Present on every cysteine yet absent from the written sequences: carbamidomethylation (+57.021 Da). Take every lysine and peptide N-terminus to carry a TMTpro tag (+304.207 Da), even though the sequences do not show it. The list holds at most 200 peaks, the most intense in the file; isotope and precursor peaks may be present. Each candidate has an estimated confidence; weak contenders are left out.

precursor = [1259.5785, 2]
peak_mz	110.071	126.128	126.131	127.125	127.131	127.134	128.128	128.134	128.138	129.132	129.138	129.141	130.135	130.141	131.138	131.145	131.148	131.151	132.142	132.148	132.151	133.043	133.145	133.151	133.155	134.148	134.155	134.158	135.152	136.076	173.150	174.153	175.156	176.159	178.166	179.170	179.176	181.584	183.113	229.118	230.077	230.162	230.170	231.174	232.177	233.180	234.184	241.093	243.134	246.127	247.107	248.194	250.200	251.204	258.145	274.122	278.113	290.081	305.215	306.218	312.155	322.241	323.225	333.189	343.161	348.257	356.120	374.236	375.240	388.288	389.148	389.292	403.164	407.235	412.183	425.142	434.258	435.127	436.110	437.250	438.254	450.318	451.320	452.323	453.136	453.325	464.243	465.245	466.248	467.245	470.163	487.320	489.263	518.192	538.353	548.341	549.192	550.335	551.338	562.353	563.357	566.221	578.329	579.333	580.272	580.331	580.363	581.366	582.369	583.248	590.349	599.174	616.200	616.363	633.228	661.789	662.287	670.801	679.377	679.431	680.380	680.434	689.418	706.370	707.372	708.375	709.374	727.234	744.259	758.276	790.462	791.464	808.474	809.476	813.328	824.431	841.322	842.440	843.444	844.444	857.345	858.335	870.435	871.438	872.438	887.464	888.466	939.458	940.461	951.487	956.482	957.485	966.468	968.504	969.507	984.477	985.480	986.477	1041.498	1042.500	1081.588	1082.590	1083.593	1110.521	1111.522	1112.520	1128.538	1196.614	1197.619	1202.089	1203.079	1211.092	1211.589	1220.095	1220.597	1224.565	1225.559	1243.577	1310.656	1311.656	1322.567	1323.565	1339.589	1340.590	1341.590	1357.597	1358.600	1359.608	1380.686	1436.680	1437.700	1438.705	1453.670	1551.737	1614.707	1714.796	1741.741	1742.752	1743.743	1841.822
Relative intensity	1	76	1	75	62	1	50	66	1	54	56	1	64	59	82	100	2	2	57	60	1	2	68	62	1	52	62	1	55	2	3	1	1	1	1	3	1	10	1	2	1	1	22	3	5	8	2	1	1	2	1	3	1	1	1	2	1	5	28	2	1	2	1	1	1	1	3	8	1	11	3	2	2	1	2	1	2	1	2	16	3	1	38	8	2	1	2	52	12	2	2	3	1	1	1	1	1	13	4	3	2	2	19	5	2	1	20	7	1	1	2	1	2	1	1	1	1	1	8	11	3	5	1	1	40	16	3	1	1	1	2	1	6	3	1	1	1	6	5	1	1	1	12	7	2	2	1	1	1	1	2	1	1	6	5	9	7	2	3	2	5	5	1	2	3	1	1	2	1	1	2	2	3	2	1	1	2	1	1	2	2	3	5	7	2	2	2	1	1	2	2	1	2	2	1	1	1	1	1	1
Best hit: CIEYNGS[Phospho]NDLCEVEK
Probability: 0.99
Molecular formula: C90[13C]14H167N22[15N]4O39PS2; Monoisotopic mass: 2517.1414 Da; Intensity explained: 89%; Bonds covered: 14 of 14; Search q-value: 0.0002; Source protein: Nucleoside transporter 4 (PF3D7_0103200, Q8I2A8); Location: 212-226; Stretches of unproven order: none
Ions assigned: 126.13 [tag reporter]; 126.13 [tag reporter]; 127.13 [tag reporter]; 127.13 [tag reporter]; 127.13 [tag reporter]; 128.13 [tag reporter]; 128.13 [tag reporter]; 128.14 [tag reporter]; 129.13 [tag reporter]; 129.14 [tag reporter]; 129.14 [tag reporter]; 130.14 [tag reporter]; 130.14 [tag reporter]; 131.14 [tag reporter]; 131.15 [tag reporter]; 131.15 [tag reporter]; 131.15 [tag reporter]; 132.14 [tag reporter]; 132.15 [tag reporter]; 132.15 [tag reporter]; 133.04 [C(cam) immonium]; 133.15 [tag reporter]; 133.15 [tag reporter]; 133.16 [tag reporter]; 134.15 [tag reporter]; 134.16 [tag reporter]; 134.16 [tag reporter]; 135.15 [tag reporter]; 136.08 [Y immonium]; 229.12 [int DL]; 230.08 [int ND]; 243.13 [int IE]; 246.13 [int LC-28]; 274.12 [int LC]; 278.11 [int YN]; 290.08 [int CE]; 305.22 [intact tag]; 306.22 [intact tag+i]; 343.16 [int NDL]; 389.15 [int DLC]; 403.16 [int LCE]; 437.25 [a1]; 438.25 [a1+i]; 451.32 [y1]; 452.32 [y1+i]; 453.33 [y1+2i]; 465.25 [b1]; 466.25 [b1+i]; 518.19 [int DLCE]; 550.34 [a2]; 551.34 [a2+i]; 562.35 [y2-18]; 563.36 [y2-18+i]; 578.33 [b2]; 579.33 [b2+i]; 580.33 [b2+2i]; 580.36 [y2]; 581.37 [y2+i]; 582.37 [y2+2i]; 679.38 [a3]; 679.43 [y3]; 680.38 [a3+i]; 680.43 [y3+i]; 707.37 [b3]; 708.38 [b3+i]; 709.37 [b3+2i]; 790.46 [y4-18]; 791.46 [y4-18+i]; 808.47 [y4]; 809.48 [y4+i]; 842.44 [a4]; 843.44 [a4+i]; 844.44 [a4+2i]; 870.44 [b4]; 871.44 [b4+i]; 872.44 [b4+2i]; 956.48 [a5]; 957.49 [a5+i]; 966.47 [b5-18]; 968.50 [y5]; 969.51 [y5+i]; 984.48 [b5]; 985.48 [b5+i]; 986.48 [b5+2i]; 1041.50 [b6]; 1042.50 [b6+i]; 1081.59 [y6]; 1082.59 [y6+i]; 1083.59 [y6+2i]; 1110.52 [b7-98]; 1111.52 [b7-98+i]; 1112.52 [b7-98+2i]; 1196.61 [y7]; 1197.62 [y7+i]; 1224.57 [b8-98]; 1225.56 [b8-98+i]; 1310.66 [y8]; 1311.66 [y8+i]; 1339.59 [b9-98]; 1340.59 [b9-98+i]; 1341.59 [b9-98+2i]; 1741.74 [b12-98]; 1742.75 [b12-98+i]; 1743.74 [b12-98+2i]

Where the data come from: The material is from Plasmodium falciparum 3D7. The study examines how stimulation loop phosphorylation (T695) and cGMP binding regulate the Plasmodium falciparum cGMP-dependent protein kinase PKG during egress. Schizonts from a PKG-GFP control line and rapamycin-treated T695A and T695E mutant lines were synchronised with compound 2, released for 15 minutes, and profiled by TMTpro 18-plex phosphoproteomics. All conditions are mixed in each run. Experimental condition: strain: 3D7; material: schizonts; treatment: compound 2 for 2 h then washout for 15 min; extract: phosphopeptides (SMOAC TiO2 and Fe-NTA), high pH reversed-phase fraction; tmt mix: PKG-GFP control, pkg T695A and pkg T695E lines (rapamycin treated), 3 biological x 2 technical replicates; fraction: 4. Cleaved with trypsin. Acquired on Orbitrap Eclipse with HCD.